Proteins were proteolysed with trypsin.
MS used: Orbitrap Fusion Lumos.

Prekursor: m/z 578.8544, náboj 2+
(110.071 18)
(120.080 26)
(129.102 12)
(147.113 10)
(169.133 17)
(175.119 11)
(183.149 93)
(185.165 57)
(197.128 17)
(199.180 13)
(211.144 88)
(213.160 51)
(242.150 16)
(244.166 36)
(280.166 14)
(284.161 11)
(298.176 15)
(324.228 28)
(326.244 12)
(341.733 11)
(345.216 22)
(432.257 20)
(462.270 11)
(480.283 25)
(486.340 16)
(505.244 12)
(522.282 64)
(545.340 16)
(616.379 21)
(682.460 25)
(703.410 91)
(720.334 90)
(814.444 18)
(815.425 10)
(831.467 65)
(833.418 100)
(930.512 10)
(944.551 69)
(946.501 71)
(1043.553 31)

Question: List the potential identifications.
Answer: {"VLLQSALSLGR": 0.99}

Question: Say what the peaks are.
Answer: [(175.12, "y1"), (432.26, "y4"), (545.34, "y5"), (616.38, "y6"), (703.41, "y7"), (831.47, "y8"), (944.55, "y9"), (213.16, "b2"), (326.24, "b3"), (814.44, "y8-NH3"), (185.17, "a2")]